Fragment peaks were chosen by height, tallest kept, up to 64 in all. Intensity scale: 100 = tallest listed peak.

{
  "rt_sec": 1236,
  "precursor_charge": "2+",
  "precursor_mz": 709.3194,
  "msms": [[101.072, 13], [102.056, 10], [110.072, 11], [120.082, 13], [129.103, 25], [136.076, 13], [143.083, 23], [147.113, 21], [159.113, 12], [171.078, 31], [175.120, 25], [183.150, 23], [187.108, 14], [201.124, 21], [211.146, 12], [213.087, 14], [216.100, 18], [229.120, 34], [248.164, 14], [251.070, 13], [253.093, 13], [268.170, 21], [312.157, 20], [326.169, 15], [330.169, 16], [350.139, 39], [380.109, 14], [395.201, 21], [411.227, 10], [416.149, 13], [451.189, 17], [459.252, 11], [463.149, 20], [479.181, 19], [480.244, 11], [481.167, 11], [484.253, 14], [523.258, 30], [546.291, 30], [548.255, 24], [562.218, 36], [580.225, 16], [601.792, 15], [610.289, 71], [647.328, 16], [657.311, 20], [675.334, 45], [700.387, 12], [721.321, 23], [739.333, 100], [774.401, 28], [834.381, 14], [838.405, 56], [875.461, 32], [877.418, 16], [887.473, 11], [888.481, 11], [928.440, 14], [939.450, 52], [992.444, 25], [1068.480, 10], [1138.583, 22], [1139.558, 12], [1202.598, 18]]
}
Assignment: VC[Trioxidation]VETVESGAM[Oxidation]TK, strong, 90%
Precursor mass error: +9.2 ppm
Matched intensity: 52%
From protein: Isocitrate dehydrogenase [NADP], mitochondrial (IDH2, P48735)
Measured neutral mass: 1416.624 Da
Residues the ladder does not order: V1-C2, G9-A10
Labelled peaks: 147.11 [y1], 248.16 [y2], 395.20 [y3], 523.26 [y5], 610.29 [y6], 739.33 [y7], 838.41 [y8], 939.45 [y9], 1068.48 [y10], 251.07 [b2], 350.14 [b3], 479.18 [b4], 580.23 [b5], 129.10 [y1-H2O], 546.29 [y6-CH4SO], 675.33 [y7-CH4SO], 721.32 [y7-H2O], 774.40 [y8-CH4SO], 562.22 [b5-H2O], 451.19 [a4], 216.10 [internal SGA], 312.16 [internal VET-H2O], 330.17 [internal VET], 102.06 [E immonium]

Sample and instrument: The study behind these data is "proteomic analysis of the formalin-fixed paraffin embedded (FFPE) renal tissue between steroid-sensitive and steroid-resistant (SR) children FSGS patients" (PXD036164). Organism of origin: Homo sapiens. The sample: material: kidney biopsy, formalin-fixed paraffin-embedded; clinical group: focal segmental glomerulosclerosis (children). Proteins were cut into peptides with trypsin. The instrument in this experiment was Q Exactive HF; ions were fragmented by HCD.